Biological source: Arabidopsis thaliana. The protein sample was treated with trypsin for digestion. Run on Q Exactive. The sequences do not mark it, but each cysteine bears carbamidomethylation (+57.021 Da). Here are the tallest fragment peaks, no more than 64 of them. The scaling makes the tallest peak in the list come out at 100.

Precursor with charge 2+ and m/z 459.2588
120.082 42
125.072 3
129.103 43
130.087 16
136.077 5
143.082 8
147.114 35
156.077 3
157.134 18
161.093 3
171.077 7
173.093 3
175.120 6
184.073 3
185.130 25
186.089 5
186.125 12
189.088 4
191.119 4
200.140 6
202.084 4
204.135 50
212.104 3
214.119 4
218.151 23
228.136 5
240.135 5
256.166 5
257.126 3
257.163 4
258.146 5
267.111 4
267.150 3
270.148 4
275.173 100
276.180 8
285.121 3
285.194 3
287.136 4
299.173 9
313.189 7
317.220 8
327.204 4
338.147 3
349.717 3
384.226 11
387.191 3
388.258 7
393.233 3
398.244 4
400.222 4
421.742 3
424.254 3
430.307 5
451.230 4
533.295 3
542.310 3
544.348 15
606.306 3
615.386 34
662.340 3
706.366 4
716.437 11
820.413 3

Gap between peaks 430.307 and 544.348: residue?
Taking the difference yields 114.041, in agreement with asparagine (N), residue mass 114.043.

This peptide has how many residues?
The peptide has 10 residues.

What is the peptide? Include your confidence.
- GGSTANLVAK (firm, 99%)

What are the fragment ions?
| m/z | ion |
|---|---|
| 147.114 | y1 |
| 218.151 | y2 |
| 317.220 | y3 |
| 430.307 | y4 |
| 544.348 | y5 |
| 615.386 | y6 |
| 716.437 | y7 |
| 202.084 | b3 |
| 129.103 | y1-H2O |
| 130.087 | y1-NH3 |
| 200.140 | y2-H2O |
| 349.717 | y7-H2O++ |
| 393.233 | y8-H2O++ |
| 421.742 | y9-H2O++ |
| 184.073 | b3-H2O |
| 285.121 | b4-H2O |
| 287.136 | TAN internal |
| 299.173 | ANL internal |
| 327.204 | NLV internal |
| 398.244 | ANLV internal |
| 400.222 | TANL internal |

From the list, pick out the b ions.
b3.

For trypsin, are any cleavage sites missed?
No.